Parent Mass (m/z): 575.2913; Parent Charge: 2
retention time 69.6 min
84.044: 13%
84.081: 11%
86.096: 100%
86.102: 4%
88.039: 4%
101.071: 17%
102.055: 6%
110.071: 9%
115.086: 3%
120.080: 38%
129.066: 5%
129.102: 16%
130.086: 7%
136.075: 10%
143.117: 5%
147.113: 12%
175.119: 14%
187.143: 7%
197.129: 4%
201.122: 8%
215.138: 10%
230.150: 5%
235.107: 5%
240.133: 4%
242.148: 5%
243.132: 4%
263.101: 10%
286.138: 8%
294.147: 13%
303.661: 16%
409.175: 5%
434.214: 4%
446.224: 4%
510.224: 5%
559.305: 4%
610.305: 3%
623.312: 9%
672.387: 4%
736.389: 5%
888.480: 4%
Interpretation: DGLQLLTDM(+15.99)K (99%)
Modified residues: oxidation on M9 | Formula: C48H84N12O18S | Error: -5.8 ppm | Explained intensity: 63% | Backbone bonds with an ion: 7 of 9 | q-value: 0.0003 | Neutral mass: 1148.568 Da | Stretches of unproven order: D1-L3
Peak assignments: 147.113 y1; 294.147 y2; 409.175 y3; 510.224 y4; 623.312 y5; 736.389 y6; 286.138 b3; 129.102 y1-18; 130.086 y1-17; 230.150 y2-64; 446.224 y4-64; 559.305 y5-64; 88.039 a1; 187.143 int LT-28; 197.129 int LT-18; 215.138 int LT; 242.148 int LQ; 84.044 imm Q-17; 84.081 imm K-17; 86.096 imm L/I; 101.071 imm Q

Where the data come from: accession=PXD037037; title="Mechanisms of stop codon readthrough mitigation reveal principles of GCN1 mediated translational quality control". Organisms in this study: Caenorhabditis elegans and Homo sapiens. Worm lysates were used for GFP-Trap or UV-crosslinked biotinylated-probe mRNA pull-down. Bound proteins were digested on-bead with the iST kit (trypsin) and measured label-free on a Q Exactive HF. The proteins were cleaved with trypsin. These are HCD spectra acquired on Q Exactive HF.